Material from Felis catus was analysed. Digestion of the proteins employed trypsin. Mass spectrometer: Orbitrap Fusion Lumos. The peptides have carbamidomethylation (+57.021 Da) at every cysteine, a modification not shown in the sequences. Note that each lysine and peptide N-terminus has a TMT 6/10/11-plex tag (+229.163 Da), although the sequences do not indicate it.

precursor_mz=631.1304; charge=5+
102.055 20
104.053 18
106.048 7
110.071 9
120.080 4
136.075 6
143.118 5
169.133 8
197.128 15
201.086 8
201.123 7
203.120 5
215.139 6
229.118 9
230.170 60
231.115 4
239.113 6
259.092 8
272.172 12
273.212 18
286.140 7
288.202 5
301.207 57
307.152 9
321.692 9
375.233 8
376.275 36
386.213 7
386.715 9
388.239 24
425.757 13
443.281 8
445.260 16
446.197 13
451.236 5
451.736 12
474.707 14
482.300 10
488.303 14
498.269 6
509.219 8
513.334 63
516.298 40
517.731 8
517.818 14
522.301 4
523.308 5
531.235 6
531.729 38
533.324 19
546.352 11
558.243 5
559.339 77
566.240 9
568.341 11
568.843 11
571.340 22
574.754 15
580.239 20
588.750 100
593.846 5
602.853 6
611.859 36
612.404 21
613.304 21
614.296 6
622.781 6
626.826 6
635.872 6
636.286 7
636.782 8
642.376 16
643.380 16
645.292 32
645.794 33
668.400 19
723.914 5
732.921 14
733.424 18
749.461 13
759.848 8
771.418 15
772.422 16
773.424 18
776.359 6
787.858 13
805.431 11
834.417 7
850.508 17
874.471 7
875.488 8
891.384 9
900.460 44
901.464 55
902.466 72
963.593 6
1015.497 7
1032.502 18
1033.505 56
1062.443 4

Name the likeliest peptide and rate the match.
1. MHDYDGNNLLDGLELSTAITHVHK: confident

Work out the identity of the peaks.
[(102.055, "imm E"), (104.053, "imm M"), (110.071, "imm H"), (136.075, "imm Y"), (197.128, "int(IT-H2O)"), (201.123, "int(LS)"), (215.139, "int(IT)"), (229.118, "int(LD)"), (230.170, "cleaved tag"), (239.113, "int(TH)"), (286.140, "int(LDG)"), (307.152, "b3++"), (375.233, "y4++"), (376.275, "y1"), (425.757, "y5++"), (446.197, "b5++"), (474.707, "b6++"), (482.300, "y6++"), (498.269, "b2"), (513.334, "y2"), (517.818, "y7++"), (531.729, "b7++"), (559.339, "y8-H2O++"), (568.341, "y8++"), (568.843, "y8++ iso1"), (580.239, "b8-NH3++"), (588.750, "b8++"), (602.853, "y9-H2O++"), (611.859, "y9++"), (612.404, "y3"), (636.286, "b9-H2O++"), (636.782, "b9-NH3++"), (645.292, "b9++"), (645.794, "b9++ iso1"), (668.400, "y10++"), (723.914, "y11-H2O++"), (732.921, "y11++"), (733.424, "y11++ iso1"), (749.461, "y4"), (776.359, "b4"), (787.858, "b12++"), (850.508, "y5"), (875.488, "y14++"), (891.384, "b5"), (963.593, "y6"), (1062.443, "b7")]

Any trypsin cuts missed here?
Missed cleavages: none.

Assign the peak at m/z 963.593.
The peak at m/z 963.593 belongs to y6, i.e. the last 6 residues (ITHVHK), charge 1+.

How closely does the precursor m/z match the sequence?
We calculate m/z 631.1308, so the error is -0.6 ppm.